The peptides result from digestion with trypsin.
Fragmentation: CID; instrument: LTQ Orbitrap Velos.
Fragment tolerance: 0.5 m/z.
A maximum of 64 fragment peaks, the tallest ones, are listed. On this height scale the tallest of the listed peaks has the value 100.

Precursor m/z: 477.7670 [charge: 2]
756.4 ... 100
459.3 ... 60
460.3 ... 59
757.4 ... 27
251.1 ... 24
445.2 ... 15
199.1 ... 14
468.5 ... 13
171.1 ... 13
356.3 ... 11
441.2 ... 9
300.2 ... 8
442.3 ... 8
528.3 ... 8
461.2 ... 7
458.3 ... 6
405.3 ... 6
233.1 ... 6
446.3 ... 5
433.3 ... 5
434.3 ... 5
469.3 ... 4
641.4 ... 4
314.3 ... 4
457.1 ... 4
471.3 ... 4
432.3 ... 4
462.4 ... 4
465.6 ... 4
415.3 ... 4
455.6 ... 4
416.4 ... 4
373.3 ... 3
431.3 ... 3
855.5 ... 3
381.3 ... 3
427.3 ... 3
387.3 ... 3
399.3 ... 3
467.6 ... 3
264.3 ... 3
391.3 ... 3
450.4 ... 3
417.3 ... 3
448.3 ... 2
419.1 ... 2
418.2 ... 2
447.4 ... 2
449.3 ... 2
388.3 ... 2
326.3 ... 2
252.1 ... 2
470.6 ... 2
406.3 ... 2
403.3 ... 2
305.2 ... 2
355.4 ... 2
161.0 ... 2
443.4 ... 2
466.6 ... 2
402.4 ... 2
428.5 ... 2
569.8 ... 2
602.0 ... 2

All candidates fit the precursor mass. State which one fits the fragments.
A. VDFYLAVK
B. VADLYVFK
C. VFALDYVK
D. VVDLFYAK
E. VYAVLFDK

Selected: D, VVDLFYAK.

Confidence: 95%
Assignments:
y3: 381.3
y4: 528.3
y5: 641.4
y6: 756.4
y7: 855.5
b2: 199.1
b3: 314.3
b4: 427.3
a2: 171.1
a4: 399.3
prec-18^2: 468.5
y6 isotope: 757.4